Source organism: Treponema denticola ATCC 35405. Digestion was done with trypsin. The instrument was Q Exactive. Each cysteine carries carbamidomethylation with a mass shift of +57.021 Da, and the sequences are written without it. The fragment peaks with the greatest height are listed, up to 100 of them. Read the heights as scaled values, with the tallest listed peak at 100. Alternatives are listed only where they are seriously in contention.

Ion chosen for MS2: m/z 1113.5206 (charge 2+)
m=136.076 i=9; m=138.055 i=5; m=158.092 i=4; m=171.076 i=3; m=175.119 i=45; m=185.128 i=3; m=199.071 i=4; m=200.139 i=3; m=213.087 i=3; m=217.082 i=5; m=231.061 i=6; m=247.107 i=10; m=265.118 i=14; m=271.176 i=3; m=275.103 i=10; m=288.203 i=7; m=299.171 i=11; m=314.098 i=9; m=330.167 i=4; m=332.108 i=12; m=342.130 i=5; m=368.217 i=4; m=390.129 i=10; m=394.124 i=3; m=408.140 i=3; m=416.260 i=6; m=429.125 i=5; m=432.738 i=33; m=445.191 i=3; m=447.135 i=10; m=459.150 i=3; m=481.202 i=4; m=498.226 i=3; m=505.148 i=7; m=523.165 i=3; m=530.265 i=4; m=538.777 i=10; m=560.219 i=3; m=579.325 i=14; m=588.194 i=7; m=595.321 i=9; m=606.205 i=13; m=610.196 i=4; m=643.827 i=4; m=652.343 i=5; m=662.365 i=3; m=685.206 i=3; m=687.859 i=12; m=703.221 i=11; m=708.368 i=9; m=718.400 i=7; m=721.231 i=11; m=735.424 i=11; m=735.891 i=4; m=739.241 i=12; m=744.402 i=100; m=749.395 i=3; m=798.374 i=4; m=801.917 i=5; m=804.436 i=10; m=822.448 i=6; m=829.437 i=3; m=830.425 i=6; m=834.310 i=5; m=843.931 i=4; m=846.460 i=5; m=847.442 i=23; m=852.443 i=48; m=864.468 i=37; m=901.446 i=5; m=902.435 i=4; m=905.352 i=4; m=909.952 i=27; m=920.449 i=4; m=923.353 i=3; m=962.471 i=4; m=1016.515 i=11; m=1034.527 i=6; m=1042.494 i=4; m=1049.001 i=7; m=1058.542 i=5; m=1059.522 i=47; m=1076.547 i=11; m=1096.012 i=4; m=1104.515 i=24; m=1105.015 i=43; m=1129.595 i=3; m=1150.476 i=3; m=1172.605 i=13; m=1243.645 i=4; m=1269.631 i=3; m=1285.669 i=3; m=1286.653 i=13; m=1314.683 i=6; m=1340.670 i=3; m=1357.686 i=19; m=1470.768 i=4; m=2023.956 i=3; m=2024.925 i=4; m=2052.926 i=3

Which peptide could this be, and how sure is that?
EYDDTDIANLPDERYQIR (0.99)

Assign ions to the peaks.
m/z 136.076: imm Y
m/z 158.092: y1-NH3
m/z 175.119: y1
m/z 185.128: internal IA
m/z 199.071: internal DT-H2O
m/z 213.087: internal PD
m/z 217.082: internal DT
m/z 231.061: internal DD
m/z 265.118: a2
m/z 271.176: y2-NH3
m/z 275.103: b2-H2O
m/z 288.203: y2
m/z 299.171: internal IAN
m/z 314.098: internal DDT-H2O
m/z 330.167: internal TDI
m/z 332.108: internal DDT
m/z 342.130: internal PDE
m/z 390.129: b3-H2O
m/z 394.124: internal YDD
m/z 408.140: b3
m/z 416.260: y3
m/z 445.191: internal DTDI
m/z 447.135: internal DDTD
m/z 523.165: b4
m/z 579.325: y4
m/z 595.321: y9^2
m/z 606.205: b5-H2O
m/z 643.827: y10-NH3^2
m/z 652.343: y10^2
m/z 687.859: y11^2
m/z 718.400: y5-NH3
m/z 721.231: b6-H2O
m/z 735.424: y5
m/z 735.891: y12-NH3^2
m/z 739.241: b6
m/z 744.402: y12^2
m/z 801.917: y13^2
m/z 834.310: b7-H2O
m/z 843.931: y14-NH3^2
m/z 846.460: y6-H2O
m/z 847.442: y6-NH3
m/z 852.443: y14^2
m/z 864.468: y6
m/z 901.446: y15-NH3^2
m/z 905.352: b8-H2O
m/z 909.952: y15^2
m/z 962.471: y7-NH3
m/z 1049.001: y17^2
m/z 1058.542: y8-H2O
m/z 1059.522: y8-NH3
m/z 1076.547: y8
m/z 1104.515: parent-H2O^2
m/z 1105.015: parent-NH3^2
m/z 1172.605: y9-NH3
m/z 1285.669: y10-H2O
m/z 1286.653: y10-NH3
m/z 1357.686: y11-NH3
m/z 1470.768: y12-NH3

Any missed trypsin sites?
The number of missed sites is 1: after R14.